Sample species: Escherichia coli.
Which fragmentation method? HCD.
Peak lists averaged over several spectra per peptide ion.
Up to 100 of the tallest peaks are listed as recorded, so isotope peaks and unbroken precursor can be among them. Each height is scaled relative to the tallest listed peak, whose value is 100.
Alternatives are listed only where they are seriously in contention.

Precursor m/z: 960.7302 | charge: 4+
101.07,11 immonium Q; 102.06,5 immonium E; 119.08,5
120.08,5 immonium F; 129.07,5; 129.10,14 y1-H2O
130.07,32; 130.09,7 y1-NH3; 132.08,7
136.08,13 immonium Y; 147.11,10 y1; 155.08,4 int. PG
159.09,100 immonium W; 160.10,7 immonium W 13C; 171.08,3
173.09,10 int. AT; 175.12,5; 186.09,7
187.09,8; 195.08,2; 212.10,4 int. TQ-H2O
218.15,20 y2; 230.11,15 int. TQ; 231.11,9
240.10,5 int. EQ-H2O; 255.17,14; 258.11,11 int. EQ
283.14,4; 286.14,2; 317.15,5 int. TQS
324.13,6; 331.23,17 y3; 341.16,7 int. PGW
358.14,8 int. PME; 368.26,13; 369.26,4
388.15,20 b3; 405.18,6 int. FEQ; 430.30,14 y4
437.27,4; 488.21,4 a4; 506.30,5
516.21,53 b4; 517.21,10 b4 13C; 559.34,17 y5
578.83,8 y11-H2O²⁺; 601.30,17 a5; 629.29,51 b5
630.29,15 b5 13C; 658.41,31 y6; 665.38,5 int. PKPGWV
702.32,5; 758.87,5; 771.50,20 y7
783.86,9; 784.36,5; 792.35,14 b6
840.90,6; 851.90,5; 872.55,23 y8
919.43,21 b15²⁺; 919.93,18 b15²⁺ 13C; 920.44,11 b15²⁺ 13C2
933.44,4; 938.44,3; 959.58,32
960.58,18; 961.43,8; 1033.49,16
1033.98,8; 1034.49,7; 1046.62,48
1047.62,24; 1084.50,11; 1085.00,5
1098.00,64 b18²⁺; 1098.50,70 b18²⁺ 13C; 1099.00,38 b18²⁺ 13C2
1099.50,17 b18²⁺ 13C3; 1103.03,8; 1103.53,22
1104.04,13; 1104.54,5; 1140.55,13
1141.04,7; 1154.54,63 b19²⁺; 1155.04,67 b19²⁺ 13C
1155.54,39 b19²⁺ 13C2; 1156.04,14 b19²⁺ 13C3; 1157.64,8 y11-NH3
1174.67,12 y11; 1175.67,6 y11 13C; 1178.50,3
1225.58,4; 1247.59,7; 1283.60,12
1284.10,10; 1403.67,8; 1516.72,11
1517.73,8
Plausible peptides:
1) E(pyro)FEQIYPKPGWVEHDPMEIWATQSSTLVEVLAK	secure, 99%
Mods: cyclisation to pyroglutamate on E1 | Matched intensity: 68% | Protein match: Glycerol kinase (glpK, P0A6F3) | Protein positions: 35-67